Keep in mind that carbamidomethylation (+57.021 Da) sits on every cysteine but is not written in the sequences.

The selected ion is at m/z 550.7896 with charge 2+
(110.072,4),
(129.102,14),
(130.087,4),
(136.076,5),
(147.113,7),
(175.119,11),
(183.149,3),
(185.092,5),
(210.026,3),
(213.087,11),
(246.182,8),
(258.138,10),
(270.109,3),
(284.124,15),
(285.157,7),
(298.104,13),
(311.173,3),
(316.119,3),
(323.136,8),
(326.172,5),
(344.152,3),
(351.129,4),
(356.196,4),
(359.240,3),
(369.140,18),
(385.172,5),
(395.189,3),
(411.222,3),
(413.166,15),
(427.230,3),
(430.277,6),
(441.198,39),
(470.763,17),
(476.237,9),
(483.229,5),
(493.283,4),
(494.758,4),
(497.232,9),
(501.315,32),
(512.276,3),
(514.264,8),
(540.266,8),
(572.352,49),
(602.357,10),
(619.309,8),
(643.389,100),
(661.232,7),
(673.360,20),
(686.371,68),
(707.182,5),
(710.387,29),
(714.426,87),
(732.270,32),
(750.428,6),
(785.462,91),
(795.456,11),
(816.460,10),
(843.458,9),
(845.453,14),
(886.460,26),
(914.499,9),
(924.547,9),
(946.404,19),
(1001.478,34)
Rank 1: EGEAAAAAAIAR - firm
Modifications: none
Molecular formula: C45H77N15O17
Calculated monoisotopic mass: 1099.5622 Da
Mass error: +2.2 ppm
Intensity explained: 43%
Backbone bonds with an ion: 9 of 11
Precursor neutral mass: 1099.565 Da
Fragment assignments: 175.12 = y1, 285.16 = int(AAAA), 298.10 = b3-H2O, 359.24 = y3, 369.14 = b4-H2O, 430.28 = y4, 501.32 = y5, 572.35 = y6, 643.39 = y7, 714.43 = y8, 785.46 = y9, 914.50 = y10

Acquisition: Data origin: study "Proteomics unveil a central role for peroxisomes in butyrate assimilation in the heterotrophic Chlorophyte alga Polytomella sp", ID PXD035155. The analysed material came from Polytomella sp. SAG 198.80. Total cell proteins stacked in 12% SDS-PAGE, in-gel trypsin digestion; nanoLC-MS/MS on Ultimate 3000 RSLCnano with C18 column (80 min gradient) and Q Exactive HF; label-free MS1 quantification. Experimental condition: strain: SAG 198.80; material: cells; medium: HAP medium with acetate (1 gC/L); time: exponential growth phase. Protease for the digest: trypsin. Recorded on Q Exactive HF.